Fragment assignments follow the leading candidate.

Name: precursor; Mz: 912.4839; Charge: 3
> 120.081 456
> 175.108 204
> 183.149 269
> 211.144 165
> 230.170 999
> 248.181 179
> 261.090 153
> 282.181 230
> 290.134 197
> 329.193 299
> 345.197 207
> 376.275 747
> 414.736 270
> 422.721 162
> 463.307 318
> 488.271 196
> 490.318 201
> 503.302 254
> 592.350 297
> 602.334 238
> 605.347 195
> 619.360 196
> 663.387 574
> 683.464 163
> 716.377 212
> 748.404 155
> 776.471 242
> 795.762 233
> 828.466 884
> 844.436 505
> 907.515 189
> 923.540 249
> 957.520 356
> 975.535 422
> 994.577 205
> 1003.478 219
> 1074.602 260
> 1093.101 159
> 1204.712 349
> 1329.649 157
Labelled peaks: 376.275 y1 +K[TMT6plex], 463.307 y2 +S, 592.350 y3 +E, 663.387 y4 +A, 776.471 y5 +I, 923.540 y6 +F, 994.577 y7 +A, 1204.712 y9 +PI, 345.197 b1 +[TMT6plex]-D, 602.334 b4 +SGL, 716.377 b5 +N, 844.436 b6 +Q, 957.520 b7 +L, 1329.649 b10 +QDE, 183.149 int. PI-CO, 211.144 int. PI, 261.090 int. EM, 282.181 int. API, 120.081 imm F, 230.170 tag ion
Potential peptides:
  [TMT6plex]-DSGLNQLQDEMAPIAFIAESK[TMT6plex] (prob. 99%)
Modified residues: a TMT 6/10/11-plex tag on the N-terminus and a TMT 6/10/11-plex tag on K21; Molecular formula: C114[13C]8H197N27[15N]2O39S; Monoisotopic mass: 2734.4253 Da; Precursor error: +1.7 ppm; Bonds covered: 14 of 20; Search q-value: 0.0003; Taxon: Drosophila melanogaster; Measured neutral mass: 2734.430 Da; Order not shown by the fragments: S2-L4, Q8-E10, M11-A12, P13-I14

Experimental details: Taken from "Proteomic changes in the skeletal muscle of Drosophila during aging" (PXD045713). Source organism: Drosophila melanogaster. Sample conditions: run type: fraction series; strain: w1118; material: thorax (skeletal muscle), male; mixed conditions: age 1 week and 8 weeks; fraction: 14. Proteolytic enzyme: trypsin. Fragmentation was carried out by HCD, with Orbitrap Fusion as the instrument.